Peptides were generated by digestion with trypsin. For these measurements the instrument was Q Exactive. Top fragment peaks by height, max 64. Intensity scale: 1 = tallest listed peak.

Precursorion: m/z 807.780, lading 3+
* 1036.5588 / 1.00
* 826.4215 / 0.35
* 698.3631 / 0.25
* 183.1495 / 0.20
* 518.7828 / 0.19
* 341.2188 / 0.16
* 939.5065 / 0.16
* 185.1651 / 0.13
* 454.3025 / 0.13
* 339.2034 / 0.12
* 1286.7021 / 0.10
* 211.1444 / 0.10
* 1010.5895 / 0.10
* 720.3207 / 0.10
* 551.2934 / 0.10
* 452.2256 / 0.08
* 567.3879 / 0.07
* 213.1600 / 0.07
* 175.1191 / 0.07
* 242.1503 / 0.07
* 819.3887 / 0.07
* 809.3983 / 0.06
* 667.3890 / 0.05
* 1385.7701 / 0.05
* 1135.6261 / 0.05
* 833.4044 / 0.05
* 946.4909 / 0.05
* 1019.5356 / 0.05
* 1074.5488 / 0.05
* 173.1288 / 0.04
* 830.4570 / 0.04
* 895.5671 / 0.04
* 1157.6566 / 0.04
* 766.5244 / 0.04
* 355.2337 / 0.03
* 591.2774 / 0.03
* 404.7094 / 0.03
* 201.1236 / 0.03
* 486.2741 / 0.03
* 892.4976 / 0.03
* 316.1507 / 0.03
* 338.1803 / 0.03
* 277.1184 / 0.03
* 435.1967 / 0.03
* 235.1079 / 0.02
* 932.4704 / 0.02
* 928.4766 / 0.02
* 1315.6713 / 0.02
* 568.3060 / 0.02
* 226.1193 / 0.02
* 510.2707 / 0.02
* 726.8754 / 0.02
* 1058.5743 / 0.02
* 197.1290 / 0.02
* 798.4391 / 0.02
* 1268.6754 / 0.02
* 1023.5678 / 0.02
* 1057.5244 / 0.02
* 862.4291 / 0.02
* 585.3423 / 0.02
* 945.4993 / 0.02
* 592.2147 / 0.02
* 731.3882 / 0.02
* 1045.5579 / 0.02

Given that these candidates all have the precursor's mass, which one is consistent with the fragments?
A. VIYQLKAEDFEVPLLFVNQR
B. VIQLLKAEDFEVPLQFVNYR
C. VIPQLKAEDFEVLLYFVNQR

Answer: B
Matching the b and y ions to the spectrum gives 3 for A, 20 for B and 4 for C.

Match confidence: 99%
Fragment annotation: 175.1191 is y1+, 183.1495 is internal PL-CO, 185.1651 is a2+, 197.1290 is internal VP, 211.1444 is internal PL, 213.1600 is b2+, 242.1503 is internal IQ, 277.1184 is internal FE, 338.1803 is y2+, 339.2034 is internal PLQ, 341.2188 is b3+, 355.2337 is internal IQL, 435.1967 is y3-NH3+, 452.2256 is y3+, 454.3025 is b4+, 486.2741 is internal PLQF, 510.2707 is y8-NH3++, 518.7828 is y8++, 551.2934 is y4+, 567.3879 is b5+, 585.3423 is internal PLQFV, 698.3631 is y5+, 766.5244 is b7+, 809.3983 is y6-NH3+, 826.4215 is y6+, 895.5671 is b8+, 939.5065 is y7+, 1010.5895 is b9+, 1019.5356 is y8-NH3+, 1036.5588 is y8+, 1135.6261 is y9+, 1157.6566 is b10+, 1286.7021 is b11+, 1385.7701 is b12+